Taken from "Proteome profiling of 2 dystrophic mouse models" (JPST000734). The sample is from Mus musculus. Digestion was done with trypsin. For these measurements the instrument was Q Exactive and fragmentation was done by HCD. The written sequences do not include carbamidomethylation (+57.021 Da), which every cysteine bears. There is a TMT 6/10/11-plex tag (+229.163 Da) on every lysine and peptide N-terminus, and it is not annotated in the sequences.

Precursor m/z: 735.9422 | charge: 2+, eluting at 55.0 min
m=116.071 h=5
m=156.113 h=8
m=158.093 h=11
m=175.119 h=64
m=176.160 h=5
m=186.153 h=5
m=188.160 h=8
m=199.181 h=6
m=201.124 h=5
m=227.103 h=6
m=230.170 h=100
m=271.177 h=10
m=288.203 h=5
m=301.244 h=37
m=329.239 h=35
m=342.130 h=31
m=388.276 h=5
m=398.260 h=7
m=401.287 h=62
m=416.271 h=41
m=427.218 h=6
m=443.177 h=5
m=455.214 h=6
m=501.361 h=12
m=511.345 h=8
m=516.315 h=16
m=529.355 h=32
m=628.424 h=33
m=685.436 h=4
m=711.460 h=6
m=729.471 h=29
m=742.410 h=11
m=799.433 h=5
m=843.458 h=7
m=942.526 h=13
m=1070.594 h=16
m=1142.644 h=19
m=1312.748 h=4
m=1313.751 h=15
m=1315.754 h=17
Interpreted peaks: 175.12 -> y_1; 288.20 -> y_2; 401.29 -> y_3; 516.32 -> y_4; 742.41 -> y_6; 843.46 -> y_7; 942.53 -> y_8; 1142.64 -> y_10; 329.24 -> b_1; 416.27 -> b_2; 529.36 -> b_3; 628.42 -> b_4; 729.47 -> b_5; 1070.59 -> b_8; 158.09 -> y_1-NH3; 271.18 -> y_2-NH3; 398.26 -> b_2-H2O; 511.35 -> b_3-H2O; 711.46 -> b_5-H2O; 301.24 -> a_1; 388.28 -> a_2; 501.36 -> a_3; 201.12 -> SI internal; 227.10 -> PE internal; 342.13 -> PED internal; 427.22 -> VTPE internal; 443.18 -> TPED internal; 455.21 -> PEDI internal; 230.17 -> cleaved tag
What it could be:
1. VSIVTPEDILR, probability 99%
Monoisotopic mass: 1469.8656 Da | Bonds covered: 9 of 10 | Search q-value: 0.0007 | Protein: Ubiquitin carboxyl-terminal hydrolase 14 (Usp14, Q9JMA1) | Position in protein: 454-464